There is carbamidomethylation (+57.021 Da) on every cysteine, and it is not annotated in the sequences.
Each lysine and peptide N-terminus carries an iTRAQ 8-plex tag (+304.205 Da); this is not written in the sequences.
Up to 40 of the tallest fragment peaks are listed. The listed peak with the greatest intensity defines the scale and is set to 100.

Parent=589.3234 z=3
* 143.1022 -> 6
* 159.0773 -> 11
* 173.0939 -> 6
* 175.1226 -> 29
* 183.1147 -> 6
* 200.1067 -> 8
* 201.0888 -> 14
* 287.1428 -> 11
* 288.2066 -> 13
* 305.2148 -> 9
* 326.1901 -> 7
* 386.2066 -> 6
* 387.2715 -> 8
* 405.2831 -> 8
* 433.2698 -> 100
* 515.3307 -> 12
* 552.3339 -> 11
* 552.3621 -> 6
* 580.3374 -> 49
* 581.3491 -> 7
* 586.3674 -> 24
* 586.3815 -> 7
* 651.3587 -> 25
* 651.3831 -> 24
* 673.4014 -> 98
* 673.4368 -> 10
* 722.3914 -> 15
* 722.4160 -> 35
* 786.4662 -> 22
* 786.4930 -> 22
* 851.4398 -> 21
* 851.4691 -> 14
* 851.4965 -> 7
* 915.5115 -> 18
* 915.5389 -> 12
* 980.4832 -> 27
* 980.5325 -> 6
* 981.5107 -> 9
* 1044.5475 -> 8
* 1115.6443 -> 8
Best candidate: QFAAEEISAQVLR (almost certain)
Mods: only the fixed ones | Elemental formula: C71[13C]7H128N21[15N]O24 | Matched intensity: 68% | Bond coverage: 11 of 12 | Neutral mass: 1764.948 Da
Fragment assignments:
* 143.1022 -> 6 (?)
* 159.0773 -> 11 (int SA)
* 173.0939 -> 6 (int AE-CO)
* 175.1226 -> 29 (?)
* 183.1147 -> 6 (?)
* 200.1067 -> 8 (?)
* 201.0888 -> 14 (int AE)
* 287.1428 -> 11 (?)
* 288.2066 -> 13 (y2)
* 305.2148 -> 9 (whole tag)
* 326.1901 -> 7 (?)
* 386.2066 -> 6 (int SAQV)
* 387.2715 -> 8 (y3)
* 405.2831 -> 8 (a1)
* 433.2698 -> 100 (b1)
* 515.3307 -> 12 (y4)
* 552.3339 -> 11 (a2)
* 552.3621 -> 6 (?)
* 580.3374 -> 49 (b2)
* 581.3491 -> 7 (?)
* 586.3674 -> 24 (y5)
* 586.3815 -> 7 (?)
* 651.3587 -> 25 (?)
* 651.3831 -> 24 (b3)
* 673.4014 -> 98 (y6)
* 673.4368 -> 10 (?)
* 722.3914 -> 15 (?)
* 722.4160 -> 35 (b4)
* 786.4662 -> 22 (?)
* 786.4930 -> 22 (y7)
* 851.4398 -> 21 (?)
* 851.4691 -> 14 (b5)
* 851.4965 -> 7 (?)
* 915.5115 -> 18 (?)
* 915.5389 -> 12 (y8)
* 980.4832 -> 27 (b6)
* 980.5325 -> 6 (?)
* 981.5107 -> 9 (?)
* 1044.5475 -> 8 (?)
* 1115.6443 -> 8 (?)

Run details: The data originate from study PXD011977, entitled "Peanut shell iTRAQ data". The sample was taken from Arachis hypogaea. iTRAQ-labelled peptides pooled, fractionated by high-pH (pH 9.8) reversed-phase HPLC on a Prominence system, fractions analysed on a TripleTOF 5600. Sample details: run type: fraction series; material: shell; extract: high-pH reversed-phase peptide fraction; itraq channels: mixed treatment conditions. The digesting enzyme was trypsin. The mass spectrometer used for acquisition was TripleTOF 5600.